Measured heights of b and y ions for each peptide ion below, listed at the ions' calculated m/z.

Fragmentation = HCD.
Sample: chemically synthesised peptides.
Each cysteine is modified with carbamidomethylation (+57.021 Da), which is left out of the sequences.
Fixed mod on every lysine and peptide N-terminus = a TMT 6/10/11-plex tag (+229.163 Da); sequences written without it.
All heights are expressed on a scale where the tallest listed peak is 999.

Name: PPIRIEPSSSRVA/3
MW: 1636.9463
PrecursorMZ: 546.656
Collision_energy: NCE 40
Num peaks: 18
189.123 90 y2
327.223 120 b1
347.234 220 b4^2
352.190 90 y7^2
403.776 40 b5^2
432.257 40 y4
468.297 490 b6^2
516.824 50 b7^2
519.289 100 y5
537.360 170 b3
560.340 160 b8^2
603.856 210 b9^2
606.321 170 y6
647.372 220 b10^2
656.373 380 y12^2
703.373 999 y7
832.416 150 y8
945.500 140 y9

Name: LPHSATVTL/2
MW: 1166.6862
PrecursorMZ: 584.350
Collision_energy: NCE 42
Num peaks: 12
132.102 70 y1
233.150 180 y2
332.703 999 b4^2
343.254 799 b1
368.221 290 b5^2
418.745 120 b6^2
440.307 390 b2
468.279 10 b7^2
577.366 250 b3
664.398 70 b4
735.435 50 b5
836.483 30 b6

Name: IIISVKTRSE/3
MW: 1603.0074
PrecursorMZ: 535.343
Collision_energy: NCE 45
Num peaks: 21
148.060 130 y1
235.092 160 y2
343.254 999 b1
391.194 80 y3
425.253 30 y5^2
456.338 979 b2
474.787 40 y6^2
492.241 120 y4
518.303 110 y7^2
556.894 340 b6^2
569.422 350 b3
574.845 180 y8^2
607.418 100 b7^2
631.388 380 y9^2
656.454 330 b4
755.523 60 b5
849.499 60 y5
948.568 50 y6
1035.600 190 y7
1148.684 150 y8
1261.768 70 y9

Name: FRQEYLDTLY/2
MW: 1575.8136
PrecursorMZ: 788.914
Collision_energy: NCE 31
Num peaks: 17
182.081 40 y1
295.165 50 y2
396.213 10 y3
477.256 40 b5^2
533.340 10 b2
533.798 70 b6^2
591.311 999 b7^2
624.324 10 y5
641.835 519 b8^2
698.377 290 b9^2
790.441 40 b4
953.504 40 b5
1066.588 40 b6
1181.615 160 b7
1200.589 10 y9
1282.663 110 b8
1395.747 20 b9

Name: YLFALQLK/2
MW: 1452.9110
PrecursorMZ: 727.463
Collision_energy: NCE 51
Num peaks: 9
376.276 230 y1
393.234 999 b1
489.360 110 y2
506.318 639 b2
617.418 40 y3
653.386 420 b3
724.423 190 b4
730.502 20 y4
837.507 20 b5

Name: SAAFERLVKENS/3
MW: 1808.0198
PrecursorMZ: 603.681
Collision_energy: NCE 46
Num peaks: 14
317.202 420 b1
388.239 480 b2
459.276 999 b3
537.827 110 y7^2
602.348 60 y8^2
606.345 599 b4
675.883 60 y9^2
706.393 70 y4
711.401 50 y10^2
735.387 849 b5
746.920 40 y11^2
918.546 40 y6
1074.647 100 y7
1203.689 50 y8

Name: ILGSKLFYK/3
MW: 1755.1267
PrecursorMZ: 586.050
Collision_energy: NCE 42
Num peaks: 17
343.254 999 b1
376.276 430 y1
456.338 500 b2
479.328 180 b5^2
513.360 110 b3
535.871 140 b6^2
539.339 300 y2
578.878 40 y5^2
600.392 90 b4
609.405 150 b7^2
622.394 40 y6^2
650.905 220 y7^2
686.407 330 y3
690.936 70 b8^2
707.447 360 y8^2
799.492 460 y4
957.650 20 b5

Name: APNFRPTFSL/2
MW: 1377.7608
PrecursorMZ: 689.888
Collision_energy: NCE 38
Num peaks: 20
132.102 40 y1
219.134 140 y2
301.207 999 b1
366.202 40 y3
398.260 20 b2
408.240 310 b5^2
456.766 20 b6^2
467.250 10 y4
507.290 40 b7^2
512.303 200 b3
539.788 20 y9^2
564.303 130 y5
580.824 50 b8^2
624.340 120 b9^2
659.371 120 b4
720.404 20 y6
815.473 30 b5
867.472 30 y7
981.515 20 y8
1078.568 529 y9

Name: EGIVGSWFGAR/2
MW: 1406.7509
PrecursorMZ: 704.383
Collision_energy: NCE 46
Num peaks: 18
175.119 999 y1
246.156 90 y2
303.178 150 y3
359.213 549 b1
416.234 929 b2
450.246 160 y4
525.280 20 y10^2
529.318 879 b3
628.387 330 b4
636.325 80 y5
685.408 460 b5
723.357 40 y6
772.440 400 b6
780.379 110 y7
879.447 80 y8
958.520 40 b7
992.531 20 y9
1049.553 130 y10